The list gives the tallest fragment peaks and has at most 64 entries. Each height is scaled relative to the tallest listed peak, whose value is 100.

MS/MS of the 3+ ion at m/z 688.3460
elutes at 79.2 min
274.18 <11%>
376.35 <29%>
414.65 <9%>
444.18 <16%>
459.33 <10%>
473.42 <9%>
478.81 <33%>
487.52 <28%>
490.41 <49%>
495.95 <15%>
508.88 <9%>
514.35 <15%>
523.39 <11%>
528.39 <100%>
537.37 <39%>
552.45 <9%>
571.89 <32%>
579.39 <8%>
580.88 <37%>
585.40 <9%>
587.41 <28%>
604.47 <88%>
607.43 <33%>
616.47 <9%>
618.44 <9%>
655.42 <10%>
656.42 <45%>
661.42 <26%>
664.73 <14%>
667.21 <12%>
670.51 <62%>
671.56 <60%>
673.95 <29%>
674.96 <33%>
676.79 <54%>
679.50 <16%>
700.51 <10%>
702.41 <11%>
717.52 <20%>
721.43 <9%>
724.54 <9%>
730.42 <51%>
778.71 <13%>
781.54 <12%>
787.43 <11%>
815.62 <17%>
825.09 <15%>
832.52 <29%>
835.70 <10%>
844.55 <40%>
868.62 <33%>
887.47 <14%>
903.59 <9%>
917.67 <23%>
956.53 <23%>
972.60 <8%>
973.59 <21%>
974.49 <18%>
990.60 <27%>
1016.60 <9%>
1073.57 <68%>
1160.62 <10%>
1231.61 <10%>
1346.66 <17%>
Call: [+229.1629]-M[+15.9949]YTDMSVSADLNNK[+229.1629]
Est. probability: 0.55
Could also be: [+229.1629]-MYTDM[+15.9949]SVSADLNNK[+229.1629] (confidence 0.40)
The fragments leave the site open.
From protein: Cullin-2 (CUL2, Q13617)
Measured neutral mass: 2062.016 Da
Assignments, assuming the first:
mz,ion
376.35,y(1)+
490.41,y(2)+
495.95,y(7)++
528.39,b(7)-H2O++
537.37,b(7)++
571.89,b(8)-H2O++
580.88,b(8)++
587.41,y(3)-NH3+
604.47,y(3)+
607.43,b(9)-H2O++
616.47,b(9)++
673.95,b(10)++
700.51,y(4)-NH3+
717.52,y(4)+
721.43,b(11)-H2O++
730.42,b(11)++
787.43,b(12)++
832.52,y(5)+
887.47,b(5)+
903.59,y(6)+
956.53,b(6)-H2O+
972.60,y(7)-H2O+
973.59,y(7)-NH3+
990.60,y(7)+
1073.57,b(7)+
1160.62,b(8)+
1231.61,b(9)+
1346.66,b(10)+

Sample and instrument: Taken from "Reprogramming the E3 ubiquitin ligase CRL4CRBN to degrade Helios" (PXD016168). Organism(s): Homo sapiens. Protease for the digest: trypsin. Instrument = Orbitrap Fusion Lumos; fragmentation = CID. Fragment tolerance: 0.5 m/z.